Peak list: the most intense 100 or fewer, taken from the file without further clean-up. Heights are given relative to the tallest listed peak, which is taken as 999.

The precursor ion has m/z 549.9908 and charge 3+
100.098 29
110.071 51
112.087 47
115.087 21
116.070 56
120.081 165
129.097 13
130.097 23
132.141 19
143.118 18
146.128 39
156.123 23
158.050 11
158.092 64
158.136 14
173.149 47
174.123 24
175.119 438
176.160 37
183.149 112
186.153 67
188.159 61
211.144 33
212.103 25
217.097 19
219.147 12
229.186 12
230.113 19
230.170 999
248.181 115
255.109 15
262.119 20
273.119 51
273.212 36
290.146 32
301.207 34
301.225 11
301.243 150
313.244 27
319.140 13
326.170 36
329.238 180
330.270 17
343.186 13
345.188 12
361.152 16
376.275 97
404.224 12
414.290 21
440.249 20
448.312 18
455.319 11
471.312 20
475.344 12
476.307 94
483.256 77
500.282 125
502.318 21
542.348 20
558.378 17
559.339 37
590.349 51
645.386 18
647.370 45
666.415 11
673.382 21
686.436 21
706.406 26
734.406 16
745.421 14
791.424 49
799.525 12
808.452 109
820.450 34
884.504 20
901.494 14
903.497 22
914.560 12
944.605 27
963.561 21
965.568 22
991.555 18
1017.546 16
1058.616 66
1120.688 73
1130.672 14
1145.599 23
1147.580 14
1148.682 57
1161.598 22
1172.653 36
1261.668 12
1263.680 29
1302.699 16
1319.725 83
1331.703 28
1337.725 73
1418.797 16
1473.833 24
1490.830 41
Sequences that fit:
1. (+229.16)-VFNGSGK(+229.16)PIDR: 0.99
PTMs: a TMT 6/10/11-plex tag on the N-terminus and a TMT 6/10/11-plex tag on K7; Monoisotopic mass: 1646.9510 Da; Precursor mass error: -0.3 ppm; Source protein: V-type proton ATPase subunit B, brain isoform (ATP6V1B2, P21281); Stretches of unproven order: P8-I9
Assigned peaks: 112.087 Imm-R-NH3, 120.081 Imm-F, 158.092 y1-NH3+, 175.119 y1+, 230.170 cleaved tag, 273.119 y2-NH3+, 290.146 y2+, 301.243 a1+, 319.140 internal-FNG, 326.170 internal-PID, 329.238 b1+, 448.312 a2+, 476.307 b2+, 483.256 y4-NH3+, 500.282 y4+, 502.318 internal-SGK(+229.16), 559.339 internal-GSGK(+229.16), 590.349 b3+, 647.370 b4+, 706.406 a5+, 734.406 b5+, 791.424 b6+, 914.560 y6+, 1058.616 y8+, 1120.688 a7+, 1130.672 b7-H2O+, 1148.682 b7+, 1172.653 y9+, 1302.699 y10-NH3+, 1319.725 y10+, 1473.833 b10+

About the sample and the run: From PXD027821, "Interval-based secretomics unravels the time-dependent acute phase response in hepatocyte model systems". The sample was taken from Homo sapiens. Sample details: material: secretome (cell culture supernatant). Peptides were generated by digestion with trypsin. The instrument in this experiment was Q Exactive.